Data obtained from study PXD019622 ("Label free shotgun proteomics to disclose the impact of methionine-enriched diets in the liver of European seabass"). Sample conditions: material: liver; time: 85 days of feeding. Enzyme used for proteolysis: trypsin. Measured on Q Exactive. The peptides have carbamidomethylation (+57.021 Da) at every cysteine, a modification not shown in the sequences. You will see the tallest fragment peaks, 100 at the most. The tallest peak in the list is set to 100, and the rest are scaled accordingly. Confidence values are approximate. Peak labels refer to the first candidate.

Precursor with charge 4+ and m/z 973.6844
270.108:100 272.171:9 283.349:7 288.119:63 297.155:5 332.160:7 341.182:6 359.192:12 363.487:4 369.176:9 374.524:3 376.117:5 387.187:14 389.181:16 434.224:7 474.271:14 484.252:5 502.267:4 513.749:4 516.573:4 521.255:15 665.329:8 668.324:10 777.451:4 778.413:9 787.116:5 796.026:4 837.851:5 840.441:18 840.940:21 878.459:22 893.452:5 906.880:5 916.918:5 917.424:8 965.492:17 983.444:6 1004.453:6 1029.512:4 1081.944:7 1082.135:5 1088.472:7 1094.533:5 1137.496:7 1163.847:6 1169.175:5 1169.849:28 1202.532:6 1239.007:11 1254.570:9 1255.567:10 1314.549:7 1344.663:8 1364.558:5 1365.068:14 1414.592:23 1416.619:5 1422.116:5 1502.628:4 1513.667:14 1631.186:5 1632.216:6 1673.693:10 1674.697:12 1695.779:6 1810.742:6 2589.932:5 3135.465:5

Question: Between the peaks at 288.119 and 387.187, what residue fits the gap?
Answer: gap=99.068; residue=valine (V); residue mass=99.068

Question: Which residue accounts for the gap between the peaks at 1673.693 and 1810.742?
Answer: Gap 137.049: histidine (H), residue mass 137.059.

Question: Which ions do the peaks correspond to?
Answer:
434.224 → y4
521.255 → y5
668.324 → y6
878.459 → y8
965.492 → y9
1094.533 → y10
1254.570 → y11
1414.592 → y12
1513.667 → y13
1673.693 → y14
1810.742 → y15
1239.007 → y21^2
1364.558 → y23^2
1502.628 → y25^2
1631.186 → y28^2
1169.175 → y30^3
288.119 → b3
387.187 → b4
270.108 → b3-H2O
369.176 → b4-H2O
359.192 → a4
332.160 → internal PFS
389.181 → internal PFSG
502.267 → internal PFSGI
665.329 → internal PFSGIY
1255.567 → y11 iso1
1365.068 → y23^2 iso1
1674.697 → y14 iso1

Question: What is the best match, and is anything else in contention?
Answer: GTEVPFSGIYLNHSEVGMYHCVCCESPLFSSEAK
Reliability: near certain

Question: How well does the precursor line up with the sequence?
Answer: Since the calculated m/z is 973.6835, the error works out to +0.9 ppm.

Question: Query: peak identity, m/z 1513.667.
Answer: mz=1513.667; ion=y13; description=the last 13 residues (VCCESPLFSSEAK), charge 1+

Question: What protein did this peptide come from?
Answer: Methionine-R-sulfoxide reductase B2, mitochondrial (armc3, A0A8C4NMI6), residues 838 to 871; number of other genes with the same peptide: 1.